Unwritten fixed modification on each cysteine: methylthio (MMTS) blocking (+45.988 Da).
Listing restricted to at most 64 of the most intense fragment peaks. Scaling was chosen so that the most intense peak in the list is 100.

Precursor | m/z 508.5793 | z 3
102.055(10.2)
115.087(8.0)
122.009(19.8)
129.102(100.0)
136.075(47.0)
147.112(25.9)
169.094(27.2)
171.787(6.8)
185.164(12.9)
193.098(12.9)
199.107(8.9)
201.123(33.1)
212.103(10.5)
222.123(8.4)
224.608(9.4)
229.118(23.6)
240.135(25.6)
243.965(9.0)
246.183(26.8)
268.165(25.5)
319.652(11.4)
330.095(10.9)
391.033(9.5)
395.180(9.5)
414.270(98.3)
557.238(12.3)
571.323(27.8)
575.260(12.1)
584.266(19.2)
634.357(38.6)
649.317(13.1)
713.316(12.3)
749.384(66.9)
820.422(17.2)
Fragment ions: 102.055 imm. E | 129.102 y1-H2O | 136.075 imm. Y | 147.112 y1 | 199.107 int(PT) | 201.123 a2 | 229.118 b2 | 246.183 y2 | 268.165 int(PAV) | 414.270 y4 | 575.260 y11-H2O 2+ | 584.266 y11 2+ | 634.357 y6 | 749.384 y7 | 820.422 y8
Peptide: VEKPTCAN(+0.98)GYPAVK 99%
Elemental formula: C66H106N16O21S2
Source protein: Mucin-5AC (MUC5AC, P98088)
Observed mass: 1522.716 Da
Residues whose order the peaks leave open: V1-E2, P4-C6, G9-Y10, P11-A12

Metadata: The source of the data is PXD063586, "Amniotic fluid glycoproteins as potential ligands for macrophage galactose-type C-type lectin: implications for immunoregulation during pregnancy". Taxonomy: Homo sapiens. Sample conditions: material: amniotic fluid. Proteins were proteolysed with trypsin. The instrument in this experiment was Orbitrap Exploris 480.